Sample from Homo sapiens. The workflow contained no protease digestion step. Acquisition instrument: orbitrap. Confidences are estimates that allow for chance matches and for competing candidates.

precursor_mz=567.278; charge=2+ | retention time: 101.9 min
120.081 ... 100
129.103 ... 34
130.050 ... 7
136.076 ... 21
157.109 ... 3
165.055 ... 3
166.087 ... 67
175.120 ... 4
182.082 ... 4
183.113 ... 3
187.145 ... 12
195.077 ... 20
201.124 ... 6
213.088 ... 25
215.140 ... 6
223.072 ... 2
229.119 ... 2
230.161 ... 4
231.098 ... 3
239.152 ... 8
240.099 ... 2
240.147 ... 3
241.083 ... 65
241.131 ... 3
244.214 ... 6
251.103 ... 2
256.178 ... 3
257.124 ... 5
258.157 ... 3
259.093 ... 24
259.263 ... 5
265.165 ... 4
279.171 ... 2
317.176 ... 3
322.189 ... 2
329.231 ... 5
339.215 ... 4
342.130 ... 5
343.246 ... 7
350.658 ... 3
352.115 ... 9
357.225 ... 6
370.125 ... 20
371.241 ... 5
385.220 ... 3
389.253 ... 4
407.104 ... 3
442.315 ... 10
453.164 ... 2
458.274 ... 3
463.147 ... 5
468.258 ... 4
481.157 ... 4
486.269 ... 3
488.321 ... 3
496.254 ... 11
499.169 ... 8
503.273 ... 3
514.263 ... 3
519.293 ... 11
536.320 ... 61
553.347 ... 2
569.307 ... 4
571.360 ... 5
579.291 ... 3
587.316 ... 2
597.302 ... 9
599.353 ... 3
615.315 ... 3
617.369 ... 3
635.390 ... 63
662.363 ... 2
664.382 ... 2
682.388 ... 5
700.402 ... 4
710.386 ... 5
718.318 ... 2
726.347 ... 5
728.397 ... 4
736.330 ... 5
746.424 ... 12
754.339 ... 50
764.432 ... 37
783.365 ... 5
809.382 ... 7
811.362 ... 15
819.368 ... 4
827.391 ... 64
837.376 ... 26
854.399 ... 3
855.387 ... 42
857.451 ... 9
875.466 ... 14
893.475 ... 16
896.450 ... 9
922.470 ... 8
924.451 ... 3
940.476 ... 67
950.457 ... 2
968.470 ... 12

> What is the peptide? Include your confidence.
1. [Gln->pyro-Glu]-QEEEVRTLF, 99%

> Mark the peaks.
120.081 -> imm. F, 166.087 -> y1, 187.145 -> internal TL-CO, 201.124 -> internal EV-CO, 213.088 -> a2, 215.140 -> internal TL, 223.072 -> b2-H2O, 229.119 -> internal EV, 230.161 -> internal RT-CO, 231.098 -> internal EE-CO, 240.147 -> internal RT-H2O, 241.083 -> b2, 256.178 -> internal VR, 258.157 -> internal RT, 259.093 -> internal EE, 279.171 -> y2, 339.215 -> internal VRT-H2O, 342.130 -> a3, 352.115 -> b3-H2O, 357.225 -> internal VRT, 370.125 -> b3, 371.241 -> internal RTL, 385.220 -> internal EVR, 481.157 -> b4-H2O, 486.269 -> internal EVRT, 499.169 -> b4, 514.263 -> internal EEVR, 519.293 -> y4-NH3, 536.320 -> y4, 635.390 -> y5, 726.347 -> a6, 736.330 -> b6-H2O, 746.424 -> y6-H2O, 754.339 -> b6, 764.432 -> y6, 827.391 -> a7, 837.376 -> b7-H2O, 855.387 -> b7, 875.466 -> y7-H2O, 893.475 -> y7, 940.476 -> a8, 950.457 -> b8-H2O, 968.470 -> b8

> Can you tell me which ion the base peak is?
m/z: 120.081 | Ion: imm. F | Description: the immonium ion of phenylalanine

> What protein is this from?
RNA-binding protein with multiple splicing (RBPMS, Q93062), residues 19 to 27.